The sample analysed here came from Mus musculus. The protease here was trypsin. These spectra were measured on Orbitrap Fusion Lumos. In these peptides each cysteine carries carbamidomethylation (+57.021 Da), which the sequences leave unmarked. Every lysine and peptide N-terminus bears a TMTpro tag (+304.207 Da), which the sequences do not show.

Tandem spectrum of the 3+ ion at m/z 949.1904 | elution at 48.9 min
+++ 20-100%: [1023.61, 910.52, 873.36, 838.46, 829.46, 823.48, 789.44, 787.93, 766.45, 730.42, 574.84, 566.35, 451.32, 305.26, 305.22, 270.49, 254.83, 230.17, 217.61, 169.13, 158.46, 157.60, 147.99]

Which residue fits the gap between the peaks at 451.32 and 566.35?
The two peaks differ by 115.03; this matches aspartate (D), residue mass 115.03.

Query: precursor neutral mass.
Using (m/z − 1.00728) × 3, the mass is 2844.549 Da.

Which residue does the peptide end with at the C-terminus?
Lysine, written K.

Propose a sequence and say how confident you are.
RVVALSMSPVDDTFISGSLDK
Estimated confidence: high, 90%
Runners-up: none found

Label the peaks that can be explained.
whole tag 305.22
y1 451.32
y2 566.35
b8^2+ 574.84
b11^2+ 730.42
y4 766.45
b12^2+ 787.93
y5 823.48
b13-18^2+ 829.46
b13^2+ 838.46
y6 910.52
y7 1023.61